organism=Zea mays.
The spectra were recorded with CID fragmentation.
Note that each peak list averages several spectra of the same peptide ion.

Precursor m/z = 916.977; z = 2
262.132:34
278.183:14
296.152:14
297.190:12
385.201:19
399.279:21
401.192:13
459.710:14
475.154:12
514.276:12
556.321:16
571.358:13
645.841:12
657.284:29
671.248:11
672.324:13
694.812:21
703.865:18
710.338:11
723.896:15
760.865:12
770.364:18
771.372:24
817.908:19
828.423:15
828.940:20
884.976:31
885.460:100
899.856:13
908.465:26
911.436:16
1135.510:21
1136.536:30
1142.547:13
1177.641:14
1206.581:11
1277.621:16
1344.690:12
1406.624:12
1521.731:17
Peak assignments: {"262.132": "y2+", "385.201": "internal IEAA", "556.321": "b5+", "657.284": "y5+", "694.812": "y12-H2O++", "703.865": "b13-H2O++", "770.364": "y6+", "908.465": "parent-NH3++", "1135.510": "y9+", "1142.547": "y10-CH4SO+", "1206.581": "y10+", "1277.621": "y11+", "1406.624": "y12+"}
Candidate peptides:
  ISLIEAADHILTM[Oxidation]FDK - 90%
PTMs: oxidation on M13
Explained intensity: 33%
Order taken from the database: I1-I4, D8-I10, T12-F14, D15-K16